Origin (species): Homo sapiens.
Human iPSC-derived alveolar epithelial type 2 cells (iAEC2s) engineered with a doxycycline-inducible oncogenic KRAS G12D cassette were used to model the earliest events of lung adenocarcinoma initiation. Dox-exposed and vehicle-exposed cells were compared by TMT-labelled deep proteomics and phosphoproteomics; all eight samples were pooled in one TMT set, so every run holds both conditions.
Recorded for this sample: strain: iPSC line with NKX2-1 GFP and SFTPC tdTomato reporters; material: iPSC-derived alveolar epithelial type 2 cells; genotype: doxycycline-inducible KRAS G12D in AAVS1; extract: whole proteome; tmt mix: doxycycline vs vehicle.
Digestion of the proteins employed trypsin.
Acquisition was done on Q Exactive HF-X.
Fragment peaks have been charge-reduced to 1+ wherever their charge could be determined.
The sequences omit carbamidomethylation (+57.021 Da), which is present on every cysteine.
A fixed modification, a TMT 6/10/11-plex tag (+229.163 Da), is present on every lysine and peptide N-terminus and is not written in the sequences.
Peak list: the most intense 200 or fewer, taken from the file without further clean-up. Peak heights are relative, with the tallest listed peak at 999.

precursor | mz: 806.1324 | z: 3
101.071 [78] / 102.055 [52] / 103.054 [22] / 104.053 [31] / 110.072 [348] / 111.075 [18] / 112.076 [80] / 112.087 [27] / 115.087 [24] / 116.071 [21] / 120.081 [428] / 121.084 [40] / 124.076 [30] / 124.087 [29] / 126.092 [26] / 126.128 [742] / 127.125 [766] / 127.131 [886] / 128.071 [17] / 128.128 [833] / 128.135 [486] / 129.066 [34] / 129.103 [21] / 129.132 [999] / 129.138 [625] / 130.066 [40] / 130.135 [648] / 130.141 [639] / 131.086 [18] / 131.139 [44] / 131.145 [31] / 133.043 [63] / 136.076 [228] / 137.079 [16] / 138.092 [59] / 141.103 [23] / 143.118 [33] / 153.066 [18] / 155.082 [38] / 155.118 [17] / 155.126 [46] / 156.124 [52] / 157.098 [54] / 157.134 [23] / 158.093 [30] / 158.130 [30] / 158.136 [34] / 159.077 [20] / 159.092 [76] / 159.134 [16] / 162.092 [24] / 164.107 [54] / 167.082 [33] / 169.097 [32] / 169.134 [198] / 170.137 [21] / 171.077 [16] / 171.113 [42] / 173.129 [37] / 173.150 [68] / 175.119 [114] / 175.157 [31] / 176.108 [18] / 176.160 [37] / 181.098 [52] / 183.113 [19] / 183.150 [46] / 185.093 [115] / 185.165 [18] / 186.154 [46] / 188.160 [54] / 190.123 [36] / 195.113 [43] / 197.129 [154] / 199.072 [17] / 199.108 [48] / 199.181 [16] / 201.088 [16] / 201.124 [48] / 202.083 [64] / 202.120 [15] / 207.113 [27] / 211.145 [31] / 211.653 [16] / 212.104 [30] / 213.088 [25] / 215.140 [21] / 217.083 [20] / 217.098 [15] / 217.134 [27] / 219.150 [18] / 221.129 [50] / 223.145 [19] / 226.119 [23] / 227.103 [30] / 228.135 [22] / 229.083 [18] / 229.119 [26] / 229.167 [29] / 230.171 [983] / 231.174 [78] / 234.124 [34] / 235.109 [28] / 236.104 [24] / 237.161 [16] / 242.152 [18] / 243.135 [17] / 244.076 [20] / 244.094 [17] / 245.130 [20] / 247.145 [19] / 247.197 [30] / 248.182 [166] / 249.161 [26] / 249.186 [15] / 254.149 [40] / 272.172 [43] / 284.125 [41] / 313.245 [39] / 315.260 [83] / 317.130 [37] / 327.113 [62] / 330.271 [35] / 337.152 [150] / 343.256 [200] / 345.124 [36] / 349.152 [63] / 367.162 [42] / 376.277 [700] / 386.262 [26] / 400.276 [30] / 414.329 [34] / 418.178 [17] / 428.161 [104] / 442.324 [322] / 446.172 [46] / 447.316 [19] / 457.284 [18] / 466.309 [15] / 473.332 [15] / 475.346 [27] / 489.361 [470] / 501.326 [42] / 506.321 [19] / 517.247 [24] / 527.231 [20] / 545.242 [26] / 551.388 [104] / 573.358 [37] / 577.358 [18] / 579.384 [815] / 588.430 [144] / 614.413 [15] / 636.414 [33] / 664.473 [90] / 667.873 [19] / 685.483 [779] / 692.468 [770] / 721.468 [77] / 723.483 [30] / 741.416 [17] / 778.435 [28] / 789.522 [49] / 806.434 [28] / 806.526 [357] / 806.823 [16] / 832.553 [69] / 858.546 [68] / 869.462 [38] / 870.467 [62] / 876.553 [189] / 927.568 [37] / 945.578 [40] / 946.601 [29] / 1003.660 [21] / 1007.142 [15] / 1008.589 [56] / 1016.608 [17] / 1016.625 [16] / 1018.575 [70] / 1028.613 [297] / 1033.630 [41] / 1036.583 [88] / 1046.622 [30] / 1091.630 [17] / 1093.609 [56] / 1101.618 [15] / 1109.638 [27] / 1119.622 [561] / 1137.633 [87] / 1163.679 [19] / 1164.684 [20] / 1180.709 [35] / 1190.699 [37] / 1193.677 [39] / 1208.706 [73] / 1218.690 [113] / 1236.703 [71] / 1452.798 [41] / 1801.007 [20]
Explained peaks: 110.072 -> imm. H, 111.075 -> imm. H isotope, 120.081 -> imm. F, 121.084 -> imm. F isotope, 126.128 -> tag reporter, 127.125 -> tag reporter, 127.131 -> tag reporter, 128.128 -> tag reporter, 128.135 -> tag reporter, 129.132 -> tag reporter, 129.138 -> tag reporter, 130.135 -> tag reporter, 130.141 -> tag reporter, 131.139 -> tag reporter, 131.145 -> tag reporter, 133.043 -> imm. C(cam), 157.098 -> PS-28 internal, 167.082 -> PS-18 internal, 169.134 -> PV-28 internal, 170.137 -> PV-28 internal isotope, 173.129 -> TV-28 internal, 183.113 -> TV-18 internal, 183.150 -> LP-28 internal, 185.093 -> PS internal, 197.129 -> PV internal, 201.124 -> TV internal, 202.083 -> SN internal, 207.113 -> FS-28 internal, 211.145 -> LP internal, 217.098 -> FS-18 internal, 217.134 -> FP-28 internal, 219.150 -> VF-28 internal, 230.171 -> cleaved tag, 231.174 -> cleaved tag isotope, 235.109 -> FS internal, 245.130 -> FP internal, 247.145 -> VF internal, 315.260 -> a1, 327.113 -> PSC-18 internal, 343.256 -> b1, 345.124 -> PSC internal, 349.152 -> FSN internal, 376.277 -> y1, 386.262 -> b5-18^2, 414.329 -> a2, 442.324 -> b2, 446.172 -> PSCT internal, 457.284 -> FPVI internal, 489.361 -> y2, 545.242 -> PSCTV internal, 551.388 -> a3, 579.384 -> b3, 588.430 -> y3, 664.473 -> a4, 685.483 -> y4, 692.468 -> b4, 789.522 -> b5, 832.553 -> y5, 858.546 -> b6-18, 876.553 -> b6, 946.601 -> y6, 1008.589 -> a7, 1016.608 -> y7-17, 1018.575 -> b7-18, 1033.630 -> y7, 1036.583 -> b7, 1109.638 -> a8, 1119.622 -> b8-18, 1137.633 -> b8, 1163.679 -> y8-17, 1164.684 -> y8-17 isotope, 1208.706 -> precursor^2, 1218.690 -> b9-18, 1236.703 -> b9, 1452.798 -> b11-18
Call: LVHLPSCTVFSNFPVIK (high, 99%)
Modified residues: only the fixed ones
Chemical formula: C108[13C]8H184N24[15N]2O27S
Precursor mass error: -0.0 ppm
Protein: U3 small nucleolar RNA-associated protein 18 homolog (UTP18, Q9Y5J1)
Location: 501-517